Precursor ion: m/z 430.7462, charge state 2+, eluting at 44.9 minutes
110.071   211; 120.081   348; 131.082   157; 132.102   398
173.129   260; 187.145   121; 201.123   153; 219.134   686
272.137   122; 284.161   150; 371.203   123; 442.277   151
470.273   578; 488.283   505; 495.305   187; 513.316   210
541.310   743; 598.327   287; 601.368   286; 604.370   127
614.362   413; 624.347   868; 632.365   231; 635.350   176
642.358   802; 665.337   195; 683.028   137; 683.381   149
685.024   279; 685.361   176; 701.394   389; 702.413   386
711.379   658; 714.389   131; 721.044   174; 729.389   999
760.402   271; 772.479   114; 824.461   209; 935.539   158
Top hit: DRVVATSL [near certain]
Mass error: +1.8 ppm
From protein: Sialoadhesin (SIGLEC1, Q9BZZ2)
Protein positions: 640-647
Neutral mass: 859.478 Da
Ion assignments: b7 at 729.389, b6-18 at 624.347, b6 at 642.358, b5 at 541.310, y2 at 219.134, b7-18 at 711.379, b4 at 470.273, a6 at 614.362, y1 at 132.102, a7 at 701.394, a5 at 513.316, y2-18 at 201.123, a4 at 442.277, b3 at 371.203, b2 at 272.137

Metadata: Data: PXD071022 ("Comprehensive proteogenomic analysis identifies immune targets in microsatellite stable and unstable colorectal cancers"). The material is from Homo sapiens. Sample conditions: material: primary tumor tissue (colon); clinical group: colorectal adenocarcinoma; extract: HLA class I peptides (W6/32 immunoprecipitation). The peptides went into the measurement without being digested by a protease. Analysis was carried out on Orbitrap Ascend.